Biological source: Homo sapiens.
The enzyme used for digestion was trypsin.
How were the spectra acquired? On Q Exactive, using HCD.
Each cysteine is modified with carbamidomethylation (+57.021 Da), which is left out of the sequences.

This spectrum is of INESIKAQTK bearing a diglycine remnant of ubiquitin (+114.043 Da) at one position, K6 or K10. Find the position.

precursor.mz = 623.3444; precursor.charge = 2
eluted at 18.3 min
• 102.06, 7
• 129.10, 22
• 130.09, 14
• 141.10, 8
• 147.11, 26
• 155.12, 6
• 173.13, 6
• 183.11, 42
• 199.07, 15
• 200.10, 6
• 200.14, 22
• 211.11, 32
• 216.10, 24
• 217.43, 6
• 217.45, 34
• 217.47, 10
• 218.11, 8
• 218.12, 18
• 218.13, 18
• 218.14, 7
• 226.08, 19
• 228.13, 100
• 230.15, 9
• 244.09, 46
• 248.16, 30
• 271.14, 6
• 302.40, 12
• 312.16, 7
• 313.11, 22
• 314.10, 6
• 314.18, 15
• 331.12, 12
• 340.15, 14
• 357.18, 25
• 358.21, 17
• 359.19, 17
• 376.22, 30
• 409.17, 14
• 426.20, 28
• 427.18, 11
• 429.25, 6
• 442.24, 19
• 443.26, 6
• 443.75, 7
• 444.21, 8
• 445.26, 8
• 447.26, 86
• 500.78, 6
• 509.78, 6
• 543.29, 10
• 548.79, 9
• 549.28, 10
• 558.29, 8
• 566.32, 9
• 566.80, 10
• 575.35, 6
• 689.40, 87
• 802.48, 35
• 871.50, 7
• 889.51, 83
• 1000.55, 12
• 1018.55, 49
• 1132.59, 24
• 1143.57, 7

Site = K6; peptide = INESIK(+114.04)AQTK. Localization to K6 is in line with y2 at 248.16, y3 at 376.22 and y4 at 447.26; localization to K10 is not.

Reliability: 99%
Matched peaks: Imm-E 102.06, y1-H2O 129.10, y1-NH3 130.09, y1 147.11, internal-AQ 200.10, a2 200.14, b2-NH3 211.11, internal-NE-CO 216.10, internal-NE-H2O 226.08, b2 228.13, y2-H2O 230.15, internal-NE 244.09, y2 248.16, internal-NES-H2O 313.11, internal-K(+114.04)A 314.18, internal-NES 331.12, b3-NH3 340.15, b3 357.18, y3-H2O 358.21, y3-NH3 359.19, y3 376.22, b4-H2O 426.20, b4-NH3 427.18, y4-H2O 429.25, internal-K(+114.04)AQ 442.24, internal-SIK(+114.04) 443.26, b4 444.21, y7²⁺ 445.26, y4 447.26, y8-H2O²⁺ 500.78, y8²⁺ 509.78, internal-K(+114.04)AQT 543.29, y9-NH3²⁺ 558.29, y9²⁺ 566.80, y5 689.40, y6 802.48, y7-H2O 871.50, y7 889.51, y8-H2O 1000.55, y8 1018.55, y9 1132.59